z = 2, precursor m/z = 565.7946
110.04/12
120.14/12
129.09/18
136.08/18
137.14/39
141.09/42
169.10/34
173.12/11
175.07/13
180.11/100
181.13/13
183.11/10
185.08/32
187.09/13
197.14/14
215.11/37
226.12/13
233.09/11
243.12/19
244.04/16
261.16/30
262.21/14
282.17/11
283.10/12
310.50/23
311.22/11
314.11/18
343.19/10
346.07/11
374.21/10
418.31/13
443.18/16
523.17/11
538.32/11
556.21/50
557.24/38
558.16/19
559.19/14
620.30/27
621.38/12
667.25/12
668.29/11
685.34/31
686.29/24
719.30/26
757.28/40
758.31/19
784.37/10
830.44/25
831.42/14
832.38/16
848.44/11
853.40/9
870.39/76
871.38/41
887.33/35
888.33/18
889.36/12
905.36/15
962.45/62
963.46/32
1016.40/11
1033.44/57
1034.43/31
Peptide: PAGGYQTITGR[Label:13C(6)15N(4)] - high
Modifications: a heavy SILAC label on R11
Molecular formula: C42[13C]6H77N11[15N]4O16
Backbone bonds with an ion: 7 of 10
Observed mass: 1129.575 Da
Order not fixed by the main ion series: Q6-I8, T9-G10
Ion assignments: 962.45 [y9] | 1033.44 [y10] | 141.09 [a2] | 169.10 [b2] | 185.08 [y1] | 963.46 [y9 M+1] | 685.34 [y6] | 1034.43 [y10 M+1] | 830.44 [y7-H2O] | 136.08 [immonium Y] | 905.36 [y8] | 226.12 [b3] | 283.10 [b4] | 848.44 [y7] | 343.19 [y3]

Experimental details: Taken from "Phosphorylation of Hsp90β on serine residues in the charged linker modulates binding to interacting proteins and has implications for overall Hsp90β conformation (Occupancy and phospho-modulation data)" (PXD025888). The specimen is from Homo sapiens. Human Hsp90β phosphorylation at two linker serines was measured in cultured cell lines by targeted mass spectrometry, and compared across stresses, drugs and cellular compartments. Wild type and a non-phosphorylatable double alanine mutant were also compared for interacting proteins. MS/MS acquired on Orbitrap Fusion. Fragment m/z values are accurate only to about 0.5.